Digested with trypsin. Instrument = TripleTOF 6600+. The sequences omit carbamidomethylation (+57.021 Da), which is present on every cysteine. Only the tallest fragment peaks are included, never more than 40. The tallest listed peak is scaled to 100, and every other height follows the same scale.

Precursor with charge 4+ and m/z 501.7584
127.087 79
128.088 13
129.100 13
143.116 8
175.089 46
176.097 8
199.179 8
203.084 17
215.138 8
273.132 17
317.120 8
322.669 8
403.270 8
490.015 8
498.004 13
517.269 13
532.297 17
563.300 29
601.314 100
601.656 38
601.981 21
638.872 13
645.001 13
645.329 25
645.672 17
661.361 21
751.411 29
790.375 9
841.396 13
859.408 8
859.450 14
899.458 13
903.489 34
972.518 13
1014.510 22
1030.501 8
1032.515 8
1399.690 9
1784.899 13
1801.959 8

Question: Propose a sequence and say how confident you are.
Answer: {"AMNWDKLIELEEEQKK": "99%"}

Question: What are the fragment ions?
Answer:
mz,ion
175.089,a_2
203.084,b_2
322.669,y_5-NH3^2
403.270,y_3
563.300,y_13^3
601.314,y_14^3
645.001,y_15^3
661.361,y_5
751.411,y_12^2
841.396,b_7-H2O
859.408,b_7
903.489,y_7
1014.510,y_8-H2O
1032.515,y_8
1784.899,y_14-NH3
1801.959,y_14

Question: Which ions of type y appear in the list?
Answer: y3, y5, y7, y8, y12, y13, y14 and y15.

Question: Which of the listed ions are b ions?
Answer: b2 and b7.